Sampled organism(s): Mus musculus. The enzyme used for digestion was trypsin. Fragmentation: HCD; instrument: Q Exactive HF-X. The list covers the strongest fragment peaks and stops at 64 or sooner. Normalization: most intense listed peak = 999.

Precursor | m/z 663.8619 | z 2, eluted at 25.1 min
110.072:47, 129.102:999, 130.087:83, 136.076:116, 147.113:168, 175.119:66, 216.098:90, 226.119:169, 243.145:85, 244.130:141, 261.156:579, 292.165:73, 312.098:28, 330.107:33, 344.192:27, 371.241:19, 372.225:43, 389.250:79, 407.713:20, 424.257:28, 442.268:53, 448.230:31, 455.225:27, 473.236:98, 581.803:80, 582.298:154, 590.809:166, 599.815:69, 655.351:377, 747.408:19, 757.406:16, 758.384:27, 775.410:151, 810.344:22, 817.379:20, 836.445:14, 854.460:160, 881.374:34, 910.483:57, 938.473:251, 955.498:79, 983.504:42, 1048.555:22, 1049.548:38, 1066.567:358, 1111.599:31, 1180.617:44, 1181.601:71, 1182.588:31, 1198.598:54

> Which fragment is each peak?
147.113 is y1 +K; 261.156 is y2 +N; 389.250 is y3 +K; 448.230 is b3 +QYR; 775.410 is b6 +VEV; 938.473 is b7 +Y; 1066.567 is b8 +K; 1180.617 is b9 +N; 590.809 is b9++; 129.102 is y1-H2O; 130.087 is y1-NH3; 243.145 is y2-H2O; 244.130 is y2-NH3; 371.241 is y3-H2O; 372.225 is y3-NH3; 757.406 is b6-H2O; 758.384 is b6-NH3; 1048.555 is b8-H2O; 1049.548 is b8-NH3; 581.803 is b9-H2O++; 582.298 is b9-NH3++; 910.483 is a7; 655.351 is p-NH3++; 292.165 is int(YK); 136.076 is imm(Y)

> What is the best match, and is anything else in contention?
QYRVEVYKNK
Match probability: 99%
Close rivals: none